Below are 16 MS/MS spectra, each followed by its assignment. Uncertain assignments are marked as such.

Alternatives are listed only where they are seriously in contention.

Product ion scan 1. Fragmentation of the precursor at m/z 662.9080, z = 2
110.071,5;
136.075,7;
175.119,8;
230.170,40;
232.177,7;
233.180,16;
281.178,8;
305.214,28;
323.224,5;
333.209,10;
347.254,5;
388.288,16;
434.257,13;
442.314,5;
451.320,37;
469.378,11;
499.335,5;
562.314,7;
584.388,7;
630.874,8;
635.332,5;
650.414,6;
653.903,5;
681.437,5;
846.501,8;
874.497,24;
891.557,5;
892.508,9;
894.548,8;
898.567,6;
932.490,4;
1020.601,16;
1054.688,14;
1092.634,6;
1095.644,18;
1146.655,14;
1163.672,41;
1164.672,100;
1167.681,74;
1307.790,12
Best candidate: (+304.21)-EQIGAAK(+304.21) [0.30]
Labelled peaks: 451.320: y1 | 650.414: y4 | 891.557: y6 | 434.257: b1 | 562.314: b2 | 874.497: b6 | 846.501: a6 | 653.903: parent-H2O^2 | 305.214: tag ion

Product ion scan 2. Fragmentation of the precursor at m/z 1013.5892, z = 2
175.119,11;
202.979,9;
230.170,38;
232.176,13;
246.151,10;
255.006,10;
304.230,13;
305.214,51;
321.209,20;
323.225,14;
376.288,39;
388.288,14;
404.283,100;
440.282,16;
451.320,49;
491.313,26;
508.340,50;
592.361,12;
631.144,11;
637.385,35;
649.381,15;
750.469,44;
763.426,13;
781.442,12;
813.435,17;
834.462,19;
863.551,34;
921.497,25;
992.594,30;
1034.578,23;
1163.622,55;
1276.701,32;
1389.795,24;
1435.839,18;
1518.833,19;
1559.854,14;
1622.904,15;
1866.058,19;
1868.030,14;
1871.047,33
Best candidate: unidentified

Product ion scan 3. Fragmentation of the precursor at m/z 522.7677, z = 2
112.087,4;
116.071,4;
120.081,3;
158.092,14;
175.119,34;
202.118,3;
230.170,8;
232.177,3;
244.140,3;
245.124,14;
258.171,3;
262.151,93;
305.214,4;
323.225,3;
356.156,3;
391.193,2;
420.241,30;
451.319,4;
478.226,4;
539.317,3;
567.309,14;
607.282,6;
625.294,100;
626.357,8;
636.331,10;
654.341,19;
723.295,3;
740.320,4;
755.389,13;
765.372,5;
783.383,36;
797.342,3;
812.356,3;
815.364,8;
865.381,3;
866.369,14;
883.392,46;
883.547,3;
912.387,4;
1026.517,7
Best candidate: no peptide assigned

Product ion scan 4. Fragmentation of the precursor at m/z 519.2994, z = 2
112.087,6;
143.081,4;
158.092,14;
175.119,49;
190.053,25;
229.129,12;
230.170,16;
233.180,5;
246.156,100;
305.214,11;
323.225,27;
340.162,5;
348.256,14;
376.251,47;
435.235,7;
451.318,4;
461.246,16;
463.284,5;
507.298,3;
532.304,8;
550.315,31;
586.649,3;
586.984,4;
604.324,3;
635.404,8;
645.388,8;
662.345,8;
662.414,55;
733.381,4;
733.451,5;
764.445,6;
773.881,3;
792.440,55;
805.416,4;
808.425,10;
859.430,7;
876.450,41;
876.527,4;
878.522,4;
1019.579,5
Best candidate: (+304.21)-ASSIEAR [0.65]
Labelled peaks: 175.119: y1 | 246.156: y2 | 662.345: y6 | 376.251: b1 | 463.284: b2 | 550.315: b3 | 792.440: b5 | 158.092: y1-NH3 | 229.129: y2-NH3 | 532.304: b3-H2O | 645.388: b4-H2O | 348.256: a1 | 764.445: a5 | 112.087: imm R-NH3 | 305.214: tag ion

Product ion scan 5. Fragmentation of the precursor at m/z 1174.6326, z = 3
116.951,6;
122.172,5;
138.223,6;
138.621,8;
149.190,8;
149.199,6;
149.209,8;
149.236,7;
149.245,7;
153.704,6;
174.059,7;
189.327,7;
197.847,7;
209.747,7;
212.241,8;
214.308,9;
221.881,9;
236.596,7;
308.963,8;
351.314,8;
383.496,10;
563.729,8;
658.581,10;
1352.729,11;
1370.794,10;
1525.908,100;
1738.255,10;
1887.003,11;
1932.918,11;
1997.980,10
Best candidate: no confident match

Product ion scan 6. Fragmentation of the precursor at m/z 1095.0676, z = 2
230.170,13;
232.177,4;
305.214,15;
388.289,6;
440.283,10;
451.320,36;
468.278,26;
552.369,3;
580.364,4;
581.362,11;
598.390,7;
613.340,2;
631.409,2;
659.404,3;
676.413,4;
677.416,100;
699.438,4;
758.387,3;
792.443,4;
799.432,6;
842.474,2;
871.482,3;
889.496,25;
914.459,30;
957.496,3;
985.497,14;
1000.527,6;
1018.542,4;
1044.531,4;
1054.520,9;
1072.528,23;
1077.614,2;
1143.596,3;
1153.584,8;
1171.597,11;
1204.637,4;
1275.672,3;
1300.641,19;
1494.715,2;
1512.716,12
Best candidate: unknown

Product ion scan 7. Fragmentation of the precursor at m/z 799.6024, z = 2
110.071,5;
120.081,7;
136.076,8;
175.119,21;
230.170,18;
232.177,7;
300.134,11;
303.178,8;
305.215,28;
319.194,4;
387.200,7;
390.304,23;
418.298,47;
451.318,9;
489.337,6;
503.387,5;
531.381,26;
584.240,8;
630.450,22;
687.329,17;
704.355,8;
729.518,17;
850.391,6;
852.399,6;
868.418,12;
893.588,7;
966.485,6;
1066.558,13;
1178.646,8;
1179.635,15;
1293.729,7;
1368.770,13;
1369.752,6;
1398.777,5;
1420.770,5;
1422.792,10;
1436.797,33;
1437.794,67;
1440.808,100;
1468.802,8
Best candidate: none found

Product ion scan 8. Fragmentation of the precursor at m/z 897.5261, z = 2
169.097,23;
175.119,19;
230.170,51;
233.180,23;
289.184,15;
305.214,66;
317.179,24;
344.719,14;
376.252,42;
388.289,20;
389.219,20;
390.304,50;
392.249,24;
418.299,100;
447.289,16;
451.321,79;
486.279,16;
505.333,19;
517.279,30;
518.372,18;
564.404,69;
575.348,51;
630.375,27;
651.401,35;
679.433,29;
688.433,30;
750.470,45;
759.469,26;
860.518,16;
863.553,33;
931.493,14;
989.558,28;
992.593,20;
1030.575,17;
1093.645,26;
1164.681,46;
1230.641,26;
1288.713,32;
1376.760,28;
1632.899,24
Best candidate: (+304.21)-LPDISAEIAEK(+304.21) [0.35]
Labelled peaks: 451.321: y1 | 651.401: y3 | 1164.681: y8 | 1376.760: y10 | 418.299: b1 | 630.375: b3 | 1030.575: b7 | 390.304: a1 | 305.214: tag ion

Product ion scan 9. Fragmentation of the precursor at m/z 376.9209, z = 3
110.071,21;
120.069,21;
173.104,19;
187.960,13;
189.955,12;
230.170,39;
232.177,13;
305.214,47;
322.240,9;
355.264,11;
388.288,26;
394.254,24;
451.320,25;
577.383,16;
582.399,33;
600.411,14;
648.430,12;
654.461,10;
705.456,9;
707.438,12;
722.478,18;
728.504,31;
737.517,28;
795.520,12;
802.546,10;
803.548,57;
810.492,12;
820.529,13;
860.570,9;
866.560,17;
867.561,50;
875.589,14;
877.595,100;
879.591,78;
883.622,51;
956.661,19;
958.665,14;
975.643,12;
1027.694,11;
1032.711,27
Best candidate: no reliable match

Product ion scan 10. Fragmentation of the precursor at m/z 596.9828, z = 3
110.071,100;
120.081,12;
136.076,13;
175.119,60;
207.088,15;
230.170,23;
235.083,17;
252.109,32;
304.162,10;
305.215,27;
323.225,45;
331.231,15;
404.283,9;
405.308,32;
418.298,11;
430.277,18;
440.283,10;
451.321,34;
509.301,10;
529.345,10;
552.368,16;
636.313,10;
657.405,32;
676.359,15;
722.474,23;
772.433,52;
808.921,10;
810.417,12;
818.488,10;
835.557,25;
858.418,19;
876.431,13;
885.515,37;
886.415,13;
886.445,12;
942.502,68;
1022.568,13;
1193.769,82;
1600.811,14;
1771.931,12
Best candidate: no peptide assigned

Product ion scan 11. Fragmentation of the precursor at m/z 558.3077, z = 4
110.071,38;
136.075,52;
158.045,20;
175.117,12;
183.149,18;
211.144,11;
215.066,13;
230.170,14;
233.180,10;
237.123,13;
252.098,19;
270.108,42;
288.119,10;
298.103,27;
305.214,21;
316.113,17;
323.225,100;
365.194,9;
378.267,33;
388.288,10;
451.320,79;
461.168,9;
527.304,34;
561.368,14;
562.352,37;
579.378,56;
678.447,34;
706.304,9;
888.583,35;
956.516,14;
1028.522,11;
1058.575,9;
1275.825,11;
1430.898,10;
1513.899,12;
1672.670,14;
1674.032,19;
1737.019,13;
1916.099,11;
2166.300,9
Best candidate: no confident match

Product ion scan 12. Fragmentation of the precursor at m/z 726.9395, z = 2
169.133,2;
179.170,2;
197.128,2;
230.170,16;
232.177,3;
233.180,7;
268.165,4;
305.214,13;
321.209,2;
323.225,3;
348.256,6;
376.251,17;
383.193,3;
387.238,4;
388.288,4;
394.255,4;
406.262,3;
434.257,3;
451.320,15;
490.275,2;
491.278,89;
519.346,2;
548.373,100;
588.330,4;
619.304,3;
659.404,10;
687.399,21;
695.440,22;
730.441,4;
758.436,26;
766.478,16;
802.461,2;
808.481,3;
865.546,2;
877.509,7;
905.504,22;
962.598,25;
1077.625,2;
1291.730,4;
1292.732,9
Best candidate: (+304.21)-GEGLPFPK(+304.21) [0.30]
Labelled peaks: 451.320: y1 | 548.373: y2 | 695.440: y3 | 962.598: y6 | 491.278: b2 | 758.436: b5 | 905.504: b6 | 730.441: a5 | 877.509: a6 | 268.165: internal GLP | 305.214: tag ion

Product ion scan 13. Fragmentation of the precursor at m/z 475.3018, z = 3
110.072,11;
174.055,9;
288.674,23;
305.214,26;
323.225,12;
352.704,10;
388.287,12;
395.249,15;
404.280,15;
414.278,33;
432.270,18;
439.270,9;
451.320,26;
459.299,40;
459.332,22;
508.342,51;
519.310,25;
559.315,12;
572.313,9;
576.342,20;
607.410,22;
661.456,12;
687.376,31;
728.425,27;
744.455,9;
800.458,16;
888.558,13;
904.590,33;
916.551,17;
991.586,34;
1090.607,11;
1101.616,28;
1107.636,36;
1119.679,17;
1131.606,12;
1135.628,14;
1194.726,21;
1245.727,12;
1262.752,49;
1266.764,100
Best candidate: (+304.21)-SPSQLRK(+304.21) [0.25]; else (+304.21)-PGTSGLRK(+304.21) [0.05]
Different peptides fit this precursor.
Labelled peaks for the leading candidate: 451.320: y1 | 607.410: y2 | 576.342: b3 | 459.299: y5-H2O^2 | 687.376: b4-NH3 | 800.458: b5-NH3 | 305.214: tag ion

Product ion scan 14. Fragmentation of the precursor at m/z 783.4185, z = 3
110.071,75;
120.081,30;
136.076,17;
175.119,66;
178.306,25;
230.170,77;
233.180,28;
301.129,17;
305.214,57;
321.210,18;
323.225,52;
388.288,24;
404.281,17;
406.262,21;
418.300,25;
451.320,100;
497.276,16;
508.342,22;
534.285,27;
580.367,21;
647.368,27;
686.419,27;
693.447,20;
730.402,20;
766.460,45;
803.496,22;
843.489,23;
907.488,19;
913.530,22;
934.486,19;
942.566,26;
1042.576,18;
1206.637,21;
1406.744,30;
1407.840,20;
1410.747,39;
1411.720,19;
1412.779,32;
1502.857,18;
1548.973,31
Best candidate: (+304.21)-GGDLM(+15.99)LVHYEGYLEK(+304.21) [0.90]
PTMs: a TMTpro tag on the N-terminus, oxidation on M5 and a TMTpro tag on K15; Formula: C94[13C]14H168N20[15N]4O31S; Theoretical neutral mass: 2347.2379 Da; Explained intensity: 36%; Protein's organism: Mus musculus
Labelled peaks: 451.320: y1 | 580.367: y2 | 693.447: y3 | 913.530: y5 | 1042.576: y6 | 534.285: b3 | 647.368: b4 | 907.488: b6 | 730.402: b5-CH4SO | 843.489: b6-CH4SO | 110.071: imm H | 136.076: imm Y | 305.214: tag ion

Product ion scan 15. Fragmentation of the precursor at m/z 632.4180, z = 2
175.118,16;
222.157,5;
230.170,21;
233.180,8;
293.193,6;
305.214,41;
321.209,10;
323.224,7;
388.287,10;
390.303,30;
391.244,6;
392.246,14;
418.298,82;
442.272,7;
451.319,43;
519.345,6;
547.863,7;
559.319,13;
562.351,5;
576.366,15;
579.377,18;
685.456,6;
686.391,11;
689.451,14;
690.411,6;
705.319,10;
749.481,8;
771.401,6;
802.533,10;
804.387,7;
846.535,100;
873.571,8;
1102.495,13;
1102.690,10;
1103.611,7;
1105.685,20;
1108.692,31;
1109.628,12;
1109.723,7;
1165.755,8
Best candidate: none found

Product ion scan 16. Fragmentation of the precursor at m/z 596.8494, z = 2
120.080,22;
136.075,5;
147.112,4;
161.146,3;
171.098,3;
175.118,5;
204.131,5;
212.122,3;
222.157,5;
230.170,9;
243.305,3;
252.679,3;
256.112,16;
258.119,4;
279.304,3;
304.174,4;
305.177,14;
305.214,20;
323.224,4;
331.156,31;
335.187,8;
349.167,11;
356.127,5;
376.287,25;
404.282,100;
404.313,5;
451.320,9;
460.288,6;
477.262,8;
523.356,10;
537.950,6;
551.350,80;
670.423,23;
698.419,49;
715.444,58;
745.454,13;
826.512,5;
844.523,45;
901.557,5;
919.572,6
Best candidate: unknown

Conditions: Sample species: Mus musculus. Enzyme: trypsin. Mass spectrometer used: Orbitrap Fusion Lumos.